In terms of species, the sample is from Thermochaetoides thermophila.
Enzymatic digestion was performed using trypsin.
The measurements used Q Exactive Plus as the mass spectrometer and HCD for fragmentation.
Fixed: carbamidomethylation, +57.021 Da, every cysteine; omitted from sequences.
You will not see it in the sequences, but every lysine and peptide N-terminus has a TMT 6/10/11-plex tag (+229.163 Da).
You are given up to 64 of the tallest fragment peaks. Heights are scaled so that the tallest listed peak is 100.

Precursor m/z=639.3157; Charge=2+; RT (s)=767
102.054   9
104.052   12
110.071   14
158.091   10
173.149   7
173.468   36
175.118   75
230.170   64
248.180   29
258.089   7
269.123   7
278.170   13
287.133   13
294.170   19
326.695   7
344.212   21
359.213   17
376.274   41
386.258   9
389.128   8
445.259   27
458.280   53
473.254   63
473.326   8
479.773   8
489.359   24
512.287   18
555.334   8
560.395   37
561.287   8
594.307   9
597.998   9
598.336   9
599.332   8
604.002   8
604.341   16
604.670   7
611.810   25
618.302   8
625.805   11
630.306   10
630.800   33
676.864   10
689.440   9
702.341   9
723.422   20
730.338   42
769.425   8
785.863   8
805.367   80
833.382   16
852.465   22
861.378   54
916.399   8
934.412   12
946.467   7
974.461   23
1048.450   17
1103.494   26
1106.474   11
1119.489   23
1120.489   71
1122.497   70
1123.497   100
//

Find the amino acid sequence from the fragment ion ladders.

Since the precursor at m/z 639.3157 has charge 2+, its neutral mass is 1276.617 Da.

In the y series, reading runs from the C-terminus and begins at water plus a proton (19.018):
y1 175.118: +156.100 = R
y ion 805.367: +630.249 = an open gap
y ion 934.412: +129.045 = E
Subtracting the last y ion from MH+: 343.21 = N with the terminal +229.16

b ladder, starting at 1.007 for a proton, read from the N-terminus:
b1 344.212: +343.205 = N with the terminal +229.16
b2 473.254: +129.042 = E
b4 730.338: +257.084 = a gap that could be C(+57.02) + P, or E + Q
b5 861.378: +131.040 = M
b6 974.461: +113.083 = L/I
b7 1103.494: +129.033 = E
Subtracting water and the last b ion from MH+: 156.12 = R

So far the sequence reads NE[gap 257.084]MLER, with masses in place of the unread parts. Mass does not tell L from I, so L stands for either.

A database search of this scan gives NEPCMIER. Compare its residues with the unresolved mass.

The gap of 257.084 is PC(+57.02), calculated 257.083.
Its calculated mass is 1276.611 Da, and the precursor gives 1276.617.

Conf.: 0.90
Assignments: 102.05 (immonium E) | 104.05 (immonium M) | 158.09 (y1-NH3+) | 175.12 (y1+) | 230.17 (tag ion) | 287.13 (y2-NH3+) | 344.21 (b1+) | 389.13 (int. PCM) | 445.26 (a2+) | 473.25 (b2+) | 630.31 (p-H2O++) | 630.80 (p-NH3++) | 702.34 (a4+) | 730.34 (b4+) | 805.37 (y6+) | 833.38 (a5+) | 861.38 (b5+) | 916.40 (y7-H2O+) | 934.41 (y7+) | 946.47 (a6+) | 974.46 (b6+) | 1103.49 (b7+)